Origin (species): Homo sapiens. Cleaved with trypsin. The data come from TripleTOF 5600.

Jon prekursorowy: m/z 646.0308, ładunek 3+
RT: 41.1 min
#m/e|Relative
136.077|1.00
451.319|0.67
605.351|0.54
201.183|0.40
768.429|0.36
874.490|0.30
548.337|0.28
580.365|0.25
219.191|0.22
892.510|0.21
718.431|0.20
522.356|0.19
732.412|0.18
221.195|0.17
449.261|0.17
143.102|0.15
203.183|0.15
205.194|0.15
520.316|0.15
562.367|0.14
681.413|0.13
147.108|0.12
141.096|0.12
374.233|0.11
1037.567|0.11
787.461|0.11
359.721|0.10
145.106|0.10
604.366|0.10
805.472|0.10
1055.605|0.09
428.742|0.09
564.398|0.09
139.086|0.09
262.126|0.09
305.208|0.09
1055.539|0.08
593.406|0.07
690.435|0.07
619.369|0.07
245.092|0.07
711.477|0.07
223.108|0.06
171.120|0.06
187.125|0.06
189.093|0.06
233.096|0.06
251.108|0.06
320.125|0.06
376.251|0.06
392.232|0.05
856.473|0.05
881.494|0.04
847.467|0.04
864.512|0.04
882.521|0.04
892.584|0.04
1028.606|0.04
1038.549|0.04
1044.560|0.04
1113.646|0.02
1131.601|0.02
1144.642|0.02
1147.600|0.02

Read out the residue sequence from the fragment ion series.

The precursor ion at m/z 646.0308 carries charge 3+, so its neutral mass is 1935.071 Da.

y ions, from the C-terminus, starting at water plus a proton (19.018):
y1 451.319: +432.301 = K(+304.21)
y2 580.365: +129.046 = E
y3 681.413: +101.048 = T
y4 768.429: +87.016 = S
y 1131.601: +363.172 = residues left unassigned
Gap between the last y ion and the whole peptide (MH+): 804.48 = residues left unassigned

b series, reading in from the N-terminus, initial value a proton (1.007):
b2 449.261: +448.254 = a gap consistent with G + S, after taking off the terminal +304.21
b3 548.337: +99.076 = V
b4 605.351: +57.014 = G
b5 718.431: +113.080 = L/I
b6 805.472: +87.041 = S
b7 892.510: +87.038 = S

The complement of y 768.429 lies 276.15 from b 892.510: a gap consistent with L/I + Y

Sequence with mass gaps: <gap 448.254>VGLSS<gap 276.15>STEK(itraq8). Read L as L or I.

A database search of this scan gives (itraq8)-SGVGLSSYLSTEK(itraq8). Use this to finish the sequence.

Gap 448.254 -> (itraq8)-SG (448.259)
Gap 276.15 -> YL (276.147)
Whole peptide: calculated 1935.077 Da, measured 1935.071.

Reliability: very strong
Assigned peaks: 136.077 imm(Y), 449.261 b2+, 451.319 y1+, 548.337 b3+, 580.365 y2+, 605.351 b4+, 681.413 y3+, 718.431 b5+, 768.429 y4+, 787.461 b6-H2O+, 805.472 b6+, 864.512 y5-NH3+, 874.490 b7-H2O+, 892.510 b7+, 1037.567 b8-H2O+, 1131.601 y7+